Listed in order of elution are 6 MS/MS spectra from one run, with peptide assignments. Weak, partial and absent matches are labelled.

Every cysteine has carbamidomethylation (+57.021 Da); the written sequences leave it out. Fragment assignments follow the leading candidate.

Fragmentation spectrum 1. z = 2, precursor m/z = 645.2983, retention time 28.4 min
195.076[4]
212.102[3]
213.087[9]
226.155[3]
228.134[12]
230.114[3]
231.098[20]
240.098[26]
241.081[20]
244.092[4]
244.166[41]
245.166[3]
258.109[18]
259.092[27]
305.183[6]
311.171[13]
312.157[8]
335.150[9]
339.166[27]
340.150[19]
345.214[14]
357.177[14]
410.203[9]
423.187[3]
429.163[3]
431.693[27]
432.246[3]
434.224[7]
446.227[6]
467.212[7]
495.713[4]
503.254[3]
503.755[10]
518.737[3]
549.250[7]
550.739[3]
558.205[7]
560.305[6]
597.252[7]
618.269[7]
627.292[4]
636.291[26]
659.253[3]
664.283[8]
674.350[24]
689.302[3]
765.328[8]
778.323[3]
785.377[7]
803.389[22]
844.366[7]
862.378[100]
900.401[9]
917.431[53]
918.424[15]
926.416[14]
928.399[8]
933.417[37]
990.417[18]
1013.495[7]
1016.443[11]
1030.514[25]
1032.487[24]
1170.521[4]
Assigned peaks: ET-H2O internal (213.087) | QV internal (228.134) | a2 (230.114) | ET internal (231.098) | b2-H2O (240.098) | b2-NH3 (241.081) | b2 (258.109) | y3 (305.183) | b3-H2O (339.166) | b3-NH3 (340.150) | b3 (357.177) | b4-H2O (410.203) | PTDD internal (429.163) | y8²⁺ (431.693) | y4 (434.224) | y9²⁺ (467.212) | y5 (549.250) | PTDDE internal (558.205) | p-H2O²⁺ (636.291) | PTDDET internal (659.253) | y6 (664.283) | y7 (765.328) | y8-H2O (844.366) | y8 (862.378) | y9 (933.417) | y10 (1032.487)
Proposed peptide: Q[Deamidated]QVAPTDDETGK
Est. probability: 70%
Runners-up: QQ[Deamidated]VAPTDDETGK 30%
Too few site-determining ions to place the modification firmly.
Precursor neutral mass: 1288.582 Da

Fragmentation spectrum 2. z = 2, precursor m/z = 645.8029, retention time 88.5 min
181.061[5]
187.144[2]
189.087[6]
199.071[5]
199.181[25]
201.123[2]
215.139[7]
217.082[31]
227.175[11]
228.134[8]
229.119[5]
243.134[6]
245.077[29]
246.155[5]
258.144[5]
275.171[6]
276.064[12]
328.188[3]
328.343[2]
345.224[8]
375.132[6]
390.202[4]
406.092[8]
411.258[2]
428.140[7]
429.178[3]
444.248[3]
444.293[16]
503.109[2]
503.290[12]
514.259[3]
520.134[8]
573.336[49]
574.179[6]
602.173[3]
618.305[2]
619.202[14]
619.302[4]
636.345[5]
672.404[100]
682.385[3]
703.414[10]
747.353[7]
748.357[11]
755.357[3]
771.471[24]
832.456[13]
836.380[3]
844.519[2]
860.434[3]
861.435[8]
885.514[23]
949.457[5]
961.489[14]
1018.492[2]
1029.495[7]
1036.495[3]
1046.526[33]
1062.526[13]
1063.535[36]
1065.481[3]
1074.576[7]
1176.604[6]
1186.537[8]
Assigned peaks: VE-CO internal (201.123) | a2 (217.082) | VE internal (229.119) | b2 (245.077) | y2 (246.155) | CN[Deamidated] internal (276.064) | VVE internal (328.188) | y3 (345.224) | CN[Deamidated]V internal (375.132) | y4 (444.293) | b4-NH3 (503.109) | b4 (520.134) | y5 (573.336) | b5-NH3 (602.173) | b5 (619.202) | y6 (672.404) | y7 (771.471) | y9-NH3 (1029.495) | y9 (1046.526)
Proposed peptide: DECN[Deamidated]VVEVVAR
Est. probability: 99%
Mods: deamidation on N4; Precursor mass error: -0.7 ppm; Bonds covered: 7 of 10; Precursor neutral mass: 1289.591 Da

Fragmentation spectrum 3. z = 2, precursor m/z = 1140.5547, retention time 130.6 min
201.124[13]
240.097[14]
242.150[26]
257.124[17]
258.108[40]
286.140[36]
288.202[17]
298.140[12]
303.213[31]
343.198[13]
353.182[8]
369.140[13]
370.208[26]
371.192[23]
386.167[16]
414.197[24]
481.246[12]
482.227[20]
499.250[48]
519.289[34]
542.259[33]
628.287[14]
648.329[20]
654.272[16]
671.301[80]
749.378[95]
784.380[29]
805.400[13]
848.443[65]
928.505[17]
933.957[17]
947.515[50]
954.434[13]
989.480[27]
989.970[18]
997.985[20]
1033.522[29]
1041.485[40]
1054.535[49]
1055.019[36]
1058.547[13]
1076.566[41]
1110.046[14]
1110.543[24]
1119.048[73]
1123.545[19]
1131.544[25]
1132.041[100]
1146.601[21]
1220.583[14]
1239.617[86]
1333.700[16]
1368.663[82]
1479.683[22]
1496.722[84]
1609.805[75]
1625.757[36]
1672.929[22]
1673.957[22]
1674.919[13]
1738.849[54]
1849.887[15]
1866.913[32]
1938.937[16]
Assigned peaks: VT internal (201.124) | QE-H2O internal (240.097) | LQ internal (242.150) | QQ internal (257.124) | QE internal (258.108) | b2 (286.140) | y2 (303.213) | QEL-H2O internal (353.182) | LQQ internal (370.208) | QEL internal (371.192) | QQE internal (386.167) | b3 (414.197) | LQQE internal (499.250) | y4 (519.289) | b4 (542.259) | y5 (648.329) | b5-NH3 (654.272) | b5 (671.301) | y6 (749.378) | b6 (784.380) | y13²⁺ (805.400) | y7 (848.443) | y15²⁺ (933.957) | y8 (947.515) | y16-NH3²⁺ (989.480) | y16²⁺ (997.985) | b8 (1041.485) | y17²⁺ (1054.535) | y9-H2O (1058.547) | y9 (1076.566) | p-H2O²⁺ (1131.544) | p-NH3²⁺ (1132.041) | y10 (1239.617) | y11 (1368.663) | y12-NH3 (1479.683) | y12 (1496.722) | y13 (1609.805) | y14 (1738.849) | y15-NH3 (1849.887) | y15 (1866.913)
Proposed peptide: [Carbamyl]-ELQQELQEYEVVTESEKR
Est. probability: 99%
Mods: carbamylation on the N-terminus; Precursor mass error: +1.4 ppm; Bonds covered: 15 of 17; Precursor neutral mass: 2279.095 Da

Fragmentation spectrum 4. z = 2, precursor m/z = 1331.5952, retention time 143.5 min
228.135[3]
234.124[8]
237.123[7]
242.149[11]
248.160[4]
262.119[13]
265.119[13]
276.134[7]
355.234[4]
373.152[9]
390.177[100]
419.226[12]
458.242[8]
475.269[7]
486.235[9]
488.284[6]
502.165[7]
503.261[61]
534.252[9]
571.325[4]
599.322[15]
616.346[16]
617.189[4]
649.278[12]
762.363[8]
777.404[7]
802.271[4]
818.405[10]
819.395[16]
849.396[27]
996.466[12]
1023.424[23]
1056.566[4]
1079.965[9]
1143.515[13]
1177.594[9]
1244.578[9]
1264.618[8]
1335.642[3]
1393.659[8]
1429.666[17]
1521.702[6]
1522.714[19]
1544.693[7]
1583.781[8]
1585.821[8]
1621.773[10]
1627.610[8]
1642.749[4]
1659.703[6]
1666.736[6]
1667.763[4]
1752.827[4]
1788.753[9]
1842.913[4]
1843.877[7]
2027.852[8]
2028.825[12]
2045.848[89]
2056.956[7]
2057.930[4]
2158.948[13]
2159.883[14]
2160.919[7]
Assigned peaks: a2 (234.124) | QI internal (242.149) | y2 (248.160) | b2 (262.119) | FQ internal (276.134) | QIL internal (355.234) | b3-NH3 (373.152) | b3 (390.177) | y4 (419.226) | a4 (475.269) | b4-NH3 (486.235) | b4 (503.261) | y5 (534.252) | b5-NH3 (599.322) | b5 (616.346) | PCEDD internal (617.189) | y6 (649.278) | y7 (762.363) | y8 (849.396) | y9 (996.466) | y18²⁺ (1023.424) | y19²⁺ (1079.965) | y11 (1244.578) | y13 (1429.666) | y14 (1544.693) | y15 (1659.703) | y16 (1788.753) | y18-NH3 (2028.825) | y18 (2045.848)
Proposed peptide: NFQILPCEDDGQTFFSLDDGNTK as its M+1 isotope
Est. probability: 90%
Mods: only the fixed ones; Bonds covered: 16 of 22; Precursor neutral mass: 2661.176 Da (M+1 peak)

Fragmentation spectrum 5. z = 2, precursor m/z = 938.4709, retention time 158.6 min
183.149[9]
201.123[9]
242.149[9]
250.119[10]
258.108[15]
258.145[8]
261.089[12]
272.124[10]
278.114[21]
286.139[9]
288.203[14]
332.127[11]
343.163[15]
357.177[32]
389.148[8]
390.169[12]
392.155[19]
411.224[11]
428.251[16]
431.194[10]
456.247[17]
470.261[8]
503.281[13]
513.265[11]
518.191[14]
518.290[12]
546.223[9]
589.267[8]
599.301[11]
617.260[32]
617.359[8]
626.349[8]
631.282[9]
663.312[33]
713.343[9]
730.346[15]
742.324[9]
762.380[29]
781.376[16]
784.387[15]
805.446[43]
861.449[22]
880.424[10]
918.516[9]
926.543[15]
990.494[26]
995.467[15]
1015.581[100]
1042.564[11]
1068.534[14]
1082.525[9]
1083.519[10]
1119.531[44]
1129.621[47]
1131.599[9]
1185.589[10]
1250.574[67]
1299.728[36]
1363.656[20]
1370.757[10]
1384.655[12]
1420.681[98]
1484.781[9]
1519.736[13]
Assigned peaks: b3 (242.149) | y2-H2O (258.145) | DVG internal (272.124) | ADV internal (286.139) | ADVG internal (343.163) | b4 (357.177) | a5 (428.251) | GLME internal (431.194) | b5 (456.247) | y4 (503.281) | b6 (513.265) | b7 (626.349) | y5 (663.312) | y6 (762.380) | y7 (861.449) | y8 (990.494) | y9 (1119.531) | y10 (1250.574) | y11 (1363.656) | y12 (1420.681) | y13 (1519.736)
Proposed peptide: GIADVGLMEEVVCNIQ[Deamidated]K
Est. probability: 65%
Runners-up: GIADVGLMEEVVCN[Deamidated]IQK 30%
Too few site-determining ions to place the modification firmly.
Precursor neutral mass: 1874.927 Da

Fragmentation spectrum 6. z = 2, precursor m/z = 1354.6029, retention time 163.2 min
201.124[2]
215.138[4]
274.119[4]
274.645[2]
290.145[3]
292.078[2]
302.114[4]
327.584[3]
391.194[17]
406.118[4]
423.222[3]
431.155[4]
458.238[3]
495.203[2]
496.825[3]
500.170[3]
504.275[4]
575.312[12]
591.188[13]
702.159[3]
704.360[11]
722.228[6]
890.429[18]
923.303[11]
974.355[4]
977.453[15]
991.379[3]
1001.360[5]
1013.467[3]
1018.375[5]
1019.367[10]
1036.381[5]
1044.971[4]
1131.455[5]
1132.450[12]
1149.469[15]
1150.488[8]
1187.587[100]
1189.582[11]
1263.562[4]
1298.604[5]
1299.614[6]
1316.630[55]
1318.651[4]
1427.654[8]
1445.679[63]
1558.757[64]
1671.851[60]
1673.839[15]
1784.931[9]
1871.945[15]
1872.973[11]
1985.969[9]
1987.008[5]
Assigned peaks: SL internal (201.124) | LT internal (215.138) | a2 (274.119) | y2 (290.145) | CM internal (292.078) | b2 (302.114) | y3 (391.194) | CMN internal (406.118) | b3 (431.155) | y4 (504.275) | y5 (575.312) | b4 (591.188) | y6 (704.360) | b5 (722.228) | y8 (890.429) | b7 (923.303) | y9 (977.453) | b8-H2O (1018.375) | b8-NH3 (1019.367) | b8 (1036.381) | b9-H2O (1131.455) | b9-NH3 (1132.450) | b9 (1149.469) | y11 (1187.587) | y12-H2O (1298.604) | y12-NH3 (1299.614) | y12 (1316.630) | y13-H2O (1427.654) | y13 (1445.679) | y14 (1558.757) | y15 (1671.851) | y16 (1784.931) | y17 (1871.945) | y18 (1985.969)
Proposed peptide: DWECMNSLLLEEPLSGEEALTDR as its M+1 isotope
Est. probability: 90%
Mods: only the fixed ones; Bonds covered: 18 of 22; Precursor neutral mass: 2707.191 Da (M+1 peak)

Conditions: Sampled organism(s): Homo sapiens. Sample conditions: run type: fraction series; material: cell lysate tryptic digest; method: 2D SCX-RP UHPLC-MS/MS, long gradients; fraction: SCX 10 mM salt step. The proteins underwent trypsin digestion. Fragmentation by HCD.